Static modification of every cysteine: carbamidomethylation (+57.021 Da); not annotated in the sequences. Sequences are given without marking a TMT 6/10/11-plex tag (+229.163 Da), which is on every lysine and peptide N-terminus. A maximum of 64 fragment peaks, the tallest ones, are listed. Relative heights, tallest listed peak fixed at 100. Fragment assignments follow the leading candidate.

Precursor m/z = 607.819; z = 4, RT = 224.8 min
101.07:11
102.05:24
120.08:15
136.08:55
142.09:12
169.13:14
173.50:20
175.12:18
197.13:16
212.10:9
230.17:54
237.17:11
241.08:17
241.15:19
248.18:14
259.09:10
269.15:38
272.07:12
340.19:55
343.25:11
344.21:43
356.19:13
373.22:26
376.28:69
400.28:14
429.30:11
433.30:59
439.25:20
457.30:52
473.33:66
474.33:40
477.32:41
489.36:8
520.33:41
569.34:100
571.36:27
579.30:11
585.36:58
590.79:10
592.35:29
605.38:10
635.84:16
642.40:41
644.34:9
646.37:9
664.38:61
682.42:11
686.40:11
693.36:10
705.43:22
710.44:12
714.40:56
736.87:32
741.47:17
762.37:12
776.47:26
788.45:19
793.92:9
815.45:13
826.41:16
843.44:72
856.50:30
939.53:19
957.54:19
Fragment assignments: 101.07 is immonium Q; 102.05 is immonium E; 230.17 is tag ion; 344.21 is b1; 376.28 is y1; 429.30 is a2; 433.30 is y2; 457.30 is b2; 520.33 is y3; 579.30 is y9++; 585.36 is b3; 635.84 is y10++; 646.37 is y5-H2O; 664.38 is y5; 686.40 is a4; 693.36 is y11++; 714.40 is b4; 736.87 is y12++; 815.45 is a5; 826.41 is b5-NH3; 843.44 is b5
Top hit: NLQEEISDLTEQLGSSGK plus a sodium ion in place of a proton (+21.982 Da), site not determined - good

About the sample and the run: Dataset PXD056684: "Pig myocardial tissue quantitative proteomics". The analysed material came from Sus scrofa domesticus. Conditions of this sample: strain: Large White; material: myocardial tissue. Enzymatic digestion was performed using trypsin. Spectra were acquired by HCD fragmentation; the instrument was Orbitrap Fusion.